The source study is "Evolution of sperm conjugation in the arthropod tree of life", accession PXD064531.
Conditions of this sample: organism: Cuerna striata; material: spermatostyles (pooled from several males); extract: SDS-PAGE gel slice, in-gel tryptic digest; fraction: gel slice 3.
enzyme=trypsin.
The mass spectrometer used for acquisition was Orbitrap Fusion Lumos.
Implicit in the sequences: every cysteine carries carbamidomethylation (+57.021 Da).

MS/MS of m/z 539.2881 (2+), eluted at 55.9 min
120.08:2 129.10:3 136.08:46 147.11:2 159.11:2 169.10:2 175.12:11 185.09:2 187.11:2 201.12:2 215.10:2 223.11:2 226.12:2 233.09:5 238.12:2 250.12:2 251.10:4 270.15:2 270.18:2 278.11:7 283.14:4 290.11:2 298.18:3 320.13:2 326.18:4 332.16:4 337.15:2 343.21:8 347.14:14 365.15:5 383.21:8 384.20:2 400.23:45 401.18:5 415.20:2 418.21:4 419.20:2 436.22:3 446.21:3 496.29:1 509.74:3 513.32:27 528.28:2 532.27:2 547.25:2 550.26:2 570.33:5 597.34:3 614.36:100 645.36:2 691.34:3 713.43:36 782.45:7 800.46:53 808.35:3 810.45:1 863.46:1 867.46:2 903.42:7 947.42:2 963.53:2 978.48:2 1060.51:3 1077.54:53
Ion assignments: 175.12 y1 +R, 343.21 y3 +PA, 400.23 y4 +G, 513.32 y5 +L, 614.36 y6 +T, 713.43 y7 +V, 800.46 y8 +S, 963.53 y9 +Y, 278.11 b3 +GGY, 365.15 b4 +S, 326.18 y3-NH3, 383.21 y4-NH3, 496.29 y5-NH3, 597.34 y6-NH3, 782.45 y8-H2O, 347.14 b4-H2O, 446.21 b5-H2O, 547.25 b6-H2O, 250.12 a3, 337.15 a4, 159.11 internal-SV-CO, 169.10 internal-PA, 187.11 internal-SV, 201.12 internal-VT, 223.11 internal-YS-CO, 226.12 internal-GPA, 233.09 internal-YS-H2O, 251.10 internal-YS, 136.08 imm(Y)
Proposed peptide: GGYSVTLGPAR, almost certain
Elemental formula: C47H76N14O15; Theoretical neutral mass: 1076.5615 Da; Error: +0.2 ppm; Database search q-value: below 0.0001; Protein match: PLAT domain-containing protein (g.19233, A0A1B6GEY0); Order taken from the database: P9-A10